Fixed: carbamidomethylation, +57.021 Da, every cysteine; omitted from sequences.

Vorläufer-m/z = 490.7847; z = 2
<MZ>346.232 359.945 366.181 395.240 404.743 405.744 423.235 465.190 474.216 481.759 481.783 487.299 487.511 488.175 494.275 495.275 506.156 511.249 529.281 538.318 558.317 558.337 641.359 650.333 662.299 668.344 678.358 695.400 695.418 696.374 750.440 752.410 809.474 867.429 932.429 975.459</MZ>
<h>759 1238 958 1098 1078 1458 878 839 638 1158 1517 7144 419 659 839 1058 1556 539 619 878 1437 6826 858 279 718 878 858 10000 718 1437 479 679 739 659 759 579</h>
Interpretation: TAIHAAALGR - probable
Modifications: none
Elemental formula: C42H73N15O12
Calculated mass: 979.5563 Da
Precursor error: -1.5 ppm
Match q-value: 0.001
Species: Caulobacter vibrioides
Measured neutral mass: 979.555 Da
Peaks accounted for: y(7) 695.40, y(5) 487.30, y(6) 558.34, precursor-H2O++ 481.78, a(4) 395.24, y(8)++ 404.74, b(4) 423.24, b(5) 494.28

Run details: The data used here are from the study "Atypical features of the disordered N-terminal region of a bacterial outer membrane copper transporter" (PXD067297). organism=Caulobacter vibrioides NA1000. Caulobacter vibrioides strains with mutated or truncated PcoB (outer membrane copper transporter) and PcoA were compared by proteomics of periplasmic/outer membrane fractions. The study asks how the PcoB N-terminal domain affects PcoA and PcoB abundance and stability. Experimental condition: strain: NA1000; medium: PYE. Digestion was done with trypsin. MS used: timsTOF Pro.